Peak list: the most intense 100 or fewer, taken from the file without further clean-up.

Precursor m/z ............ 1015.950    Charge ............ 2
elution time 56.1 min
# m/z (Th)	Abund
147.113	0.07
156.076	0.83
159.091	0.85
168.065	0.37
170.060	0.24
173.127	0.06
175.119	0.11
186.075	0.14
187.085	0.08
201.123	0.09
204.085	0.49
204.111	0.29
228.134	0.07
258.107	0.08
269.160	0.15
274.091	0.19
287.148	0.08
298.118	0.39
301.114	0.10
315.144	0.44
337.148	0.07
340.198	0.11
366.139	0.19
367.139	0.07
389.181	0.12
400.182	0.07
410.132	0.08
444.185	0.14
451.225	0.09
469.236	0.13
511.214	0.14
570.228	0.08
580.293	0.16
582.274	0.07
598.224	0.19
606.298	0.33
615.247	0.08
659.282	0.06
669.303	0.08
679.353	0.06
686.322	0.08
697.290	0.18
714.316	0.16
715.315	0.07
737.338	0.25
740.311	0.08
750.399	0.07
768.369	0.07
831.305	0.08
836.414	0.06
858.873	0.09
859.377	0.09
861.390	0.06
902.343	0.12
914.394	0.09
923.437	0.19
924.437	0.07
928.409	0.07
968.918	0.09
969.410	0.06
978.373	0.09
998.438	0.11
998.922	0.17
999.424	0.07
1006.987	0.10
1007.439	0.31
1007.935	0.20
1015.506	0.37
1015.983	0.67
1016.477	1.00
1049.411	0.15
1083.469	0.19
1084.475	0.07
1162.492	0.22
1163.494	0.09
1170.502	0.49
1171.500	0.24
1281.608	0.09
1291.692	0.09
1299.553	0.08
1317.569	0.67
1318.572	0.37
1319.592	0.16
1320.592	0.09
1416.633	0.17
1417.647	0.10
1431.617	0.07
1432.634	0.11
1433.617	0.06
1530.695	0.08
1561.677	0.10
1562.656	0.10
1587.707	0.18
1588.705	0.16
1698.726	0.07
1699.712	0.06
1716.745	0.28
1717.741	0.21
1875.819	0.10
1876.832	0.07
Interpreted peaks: y1 +H 156.076, y2 +L 269.160, y3 +A 340.198, y4 +E 469.236, y5 +H 606.298, y6 +M 737.338, y7 +V 836.414, y8 +S 923.437, y9 +C(+57.02) 1083.469, y10 +S 1170.502, y11 +F 1317.569, y11^2 659.282, y12 +V 1416.633, y13 +N 1530.695, y14 +G 1587.707, y15 +Q(+0.98) 1716.745, y15^2 858.873, b2 +WQ 315.144, b3 +Q(+0.98) 444.185, b5 +GN 615.247, b6 +V 714.316, b7 +F 861.390, b13 1562.656, b16 +EAL 1875.819, y4-H2O 451.225, y11-H2O 1299.553, y15-H2O 1698.726, y16-NH3^2 914.394, b2-NH3 298.118, b5-NH3 598.224, b6-NH3 697.290, a2 287.148, a6 686.322, precursor-NH3^2 1007.439, internal QQ(+0.98) 258.107, internal Q(+0.98)GN 301.114, internal Q(+0.98)GNV 400.182, immonium W 159.091, b6 iso1 715.315, y15^2 iso1 859.377, y8 iso1 924.437, precursor-NH3^2 iso1 1007.935, y9 iso1 1084.475, y10 iso1 1171.500, y11 iso1 1318.572, y12 iso1 1417.647, y14 iso1 1588.705, y15 iso1 1717.741, b16 iso1 1876.832
Sequence: WQQ(+0.98)GNVFSC(+57.02)SVMHEALH, probability 0.99
Modifications: deamidation on Q3 and carbamidomethylation on C9 | Explained intensity: 55% | Backbone bonds with an ion: 15 of 16 | Neutral mass: 2029.885 Da

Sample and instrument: The biological source of the sample is Homo sapiens. Serum autoantibodies from pemphigus patients were affinity-purified on the autoantigen desmoglein, and the bound and unbound antibody fractions were sequenced by mass spectrometry. The aim was to define the clonal diversity and variable gene usage of the serum autoantibody response and compare it with genetic (phage display) data. Some patients were sampled repeatedly over years to follow clonal dynamics. Sample details: material: serum antibodies; extract: desmoglein affinity-purified (bound) fraction; method: LC-MS/MS, Q Exactive Plus. How were the ions fragmented? By HCD.